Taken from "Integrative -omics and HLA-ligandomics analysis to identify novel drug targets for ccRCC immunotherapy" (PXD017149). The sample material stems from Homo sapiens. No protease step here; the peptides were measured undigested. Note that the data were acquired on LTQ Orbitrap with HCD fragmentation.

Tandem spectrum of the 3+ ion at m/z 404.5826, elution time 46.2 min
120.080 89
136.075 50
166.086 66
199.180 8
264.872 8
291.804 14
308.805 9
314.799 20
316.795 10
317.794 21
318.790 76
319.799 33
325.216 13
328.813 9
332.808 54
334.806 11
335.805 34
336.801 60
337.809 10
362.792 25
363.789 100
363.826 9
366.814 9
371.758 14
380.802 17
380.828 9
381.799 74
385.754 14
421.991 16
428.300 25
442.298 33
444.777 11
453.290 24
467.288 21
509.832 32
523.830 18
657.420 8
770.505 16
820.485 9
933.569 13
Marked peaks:
166.086 → y1
657.420 → b5
770.505 → b6
385.754 → b6^2
442.298 → b7^2
523.830 → b8^2
120.080 → Imm-F
136.075 → Imm-Y
Candidate sequences:
1. MRKKLILYF (prob. 0.99)
Modifications: none
Formula: C59H98N14O11S
Share of listed intensity explained: 27%
Bond coverage: 4 of 8
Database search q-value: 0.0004